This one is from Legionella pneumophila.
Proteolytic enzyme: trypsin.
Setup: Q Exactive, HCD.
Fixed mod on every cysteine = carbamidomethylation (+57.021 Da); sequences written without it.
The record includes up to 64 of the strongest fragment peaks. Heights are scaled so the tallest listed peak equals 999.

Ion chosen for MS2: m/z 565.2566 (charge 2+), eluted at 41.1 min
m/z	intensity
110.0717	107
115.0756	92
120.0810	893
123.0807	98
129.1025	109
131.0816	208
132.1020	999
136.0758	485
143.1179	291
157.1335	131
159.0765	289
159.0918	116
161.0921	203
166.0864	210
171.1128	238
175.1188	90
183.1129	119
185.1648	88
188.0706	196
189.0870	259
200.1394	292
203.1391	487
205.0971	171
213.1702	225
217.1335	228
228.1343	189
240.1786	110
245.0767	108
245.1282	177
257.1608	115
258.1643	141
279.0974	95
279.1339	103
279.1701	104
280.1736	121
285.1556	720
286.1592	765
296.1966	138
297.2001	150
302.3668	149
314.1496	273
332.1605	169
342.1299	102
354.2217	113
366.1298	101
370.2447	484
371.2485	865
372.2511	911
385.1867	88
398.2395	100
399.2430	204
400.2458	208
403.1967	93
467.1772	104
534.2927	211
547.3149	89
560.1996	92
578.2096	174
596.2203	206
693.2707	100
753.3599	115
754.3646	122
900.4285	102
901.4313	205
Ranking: {"TSYDEPFSAL": "99%"}
Modified residues: none
Elemental formula: C51H72N10O19
Precursor mass error: +1.0 ppm
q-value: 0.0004
Source protein: Elongation factor G (fusA, Q5ZYP6)
Species: Legionella pneumophila
Cleavage: one end was not made by the enzyme
Assignments: {"132.1020": "y1", "120.0810": "imm F", "203.1391": "y2", "136.0758": "imm Y", "314.1496": "internal-PFS-H2O", "189.0870": "b2", "534.2927": "y5", "596.2203": "b5", "161.0921": "a2", "578.2096": "b5-H2O", "332.1605": "internal-PFS", "467.1772": "b4", "342.1299": "internal-DEP", "366.1298": "internal-SYD", "693.2707": "b6", "403.1967": "internal-PFSA"}